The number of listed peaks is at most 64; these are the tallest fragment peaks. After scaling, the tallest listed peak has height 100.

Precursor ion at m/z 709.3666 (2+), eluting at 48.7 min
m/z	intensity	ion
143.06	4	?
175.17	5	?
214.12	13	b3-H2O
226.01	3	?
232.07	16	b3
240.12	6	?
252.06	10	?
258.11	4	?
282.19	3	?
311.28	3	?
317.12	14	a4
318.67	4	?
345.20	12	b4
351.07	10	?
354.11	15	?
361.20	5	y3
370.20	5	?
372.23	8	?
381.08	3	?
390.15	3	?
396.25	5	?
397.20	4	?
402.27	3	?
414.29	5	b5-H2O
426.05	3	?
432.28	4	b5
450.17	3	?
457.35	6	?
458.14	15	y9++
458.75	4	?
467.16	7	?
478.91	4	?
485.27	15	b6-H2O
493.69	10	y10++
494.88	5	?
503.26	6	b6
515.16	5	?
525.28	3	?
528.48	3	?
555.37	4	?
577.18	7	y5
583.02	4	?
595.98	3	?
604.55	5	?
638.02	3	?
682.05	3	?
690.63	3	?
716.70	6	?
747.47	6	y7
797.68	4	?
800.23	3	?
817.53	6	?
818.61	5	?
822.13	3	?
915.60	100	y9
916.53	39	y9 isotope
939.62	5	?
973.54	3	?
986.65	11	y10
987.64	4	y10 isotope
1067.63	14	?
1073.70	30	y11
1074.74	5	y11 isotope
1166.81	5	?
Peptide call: SSGLSAPAGLSEVSR (99%)
Modified residues: none | Monoisotopic mass: 1416.7209 Da | Error: -1.6 ppm | Bond coverage: 7 of 14 | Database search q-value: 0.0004 | Source protein: Uncharacterized protein (BK022_21950, A0A1S1P059) | Protein positions: 2-16 | Organism: Methylorubrum extorquens | Neutral mass: 1416.719 Da | Stretches of unproven order: S1-G3, P7-A8, G9-L10, S11-E12, V13-R15

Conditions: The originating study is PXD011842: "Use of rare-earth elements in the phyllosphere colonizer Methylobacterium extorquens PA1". The sample under study is from Methylorubrum extorquens PA1. Experimental condition: strain: PA1; material: bacterial cells. The protease used was trypsin. Note that the data were acquired on Orbitrap Fusion with HCD fragmentation. MS2 resolution: low (0.5 m/z tolerance).